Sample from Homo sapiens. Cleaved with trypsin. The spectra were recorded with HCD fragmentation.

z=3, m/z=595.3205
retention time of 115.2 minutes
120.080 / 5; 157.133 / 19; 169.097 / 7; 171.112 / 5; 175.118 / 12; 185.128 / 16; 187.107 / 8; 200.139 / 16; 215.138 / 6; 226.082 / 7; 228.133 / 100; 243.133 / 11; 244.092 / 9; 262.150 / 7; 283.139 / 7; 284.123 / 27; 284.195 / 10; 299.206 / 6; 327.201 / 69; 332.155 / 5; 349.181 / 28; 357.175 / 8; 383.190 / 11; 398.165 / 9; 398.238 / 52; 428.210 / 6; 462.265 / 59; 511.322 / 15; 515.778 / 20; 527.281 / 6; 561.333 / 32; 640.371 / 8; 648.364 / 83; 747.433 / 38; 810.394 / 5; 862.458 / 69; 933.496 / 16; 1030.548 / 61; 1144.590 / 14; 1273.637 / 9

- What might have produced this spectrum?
  #1 [Carbamyl]-AIVAIENPADVSVISSR: 99%

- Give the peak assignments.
  - 175.12: y1
- 262.15: y2
- 349.18: y3
- 462.27: y4
- 561.33: y5
- 648.36: y6
- 747.43: y7
- 862.46: y8
- 933.50: y9
- 1030.55: y10
- 515.78: y10++
- 1144.59: y11
- 1273.64: y12
- 228.13: b2
- 327.20: b3
- 398.24: b4
- 511.32: b5
- 332.16: y3-NH3
- 200.14: a2
- 299.21: a3
- 157.13: int(AI-CO)
- 169.10: int(PA)
- 171.11: int(VA)
- 185.13: int(AI)
- 187.11: int(VS)
- 215.14: int(IE-CO)
- 226.08: int(EN-H2O)
- 243.13: int(IE)
- 244.09: int(EN)
- 283.14: int(NPA)
- 284.12: int(PAD)
- 284.20: int(IVA)
- 357.18: int(IEN)
- 383.19: int(PADV)
- 398.17: int(NPAD)
- 428.21: int(AIEN)

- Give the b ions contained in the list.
  b2, b3, b4 and b5.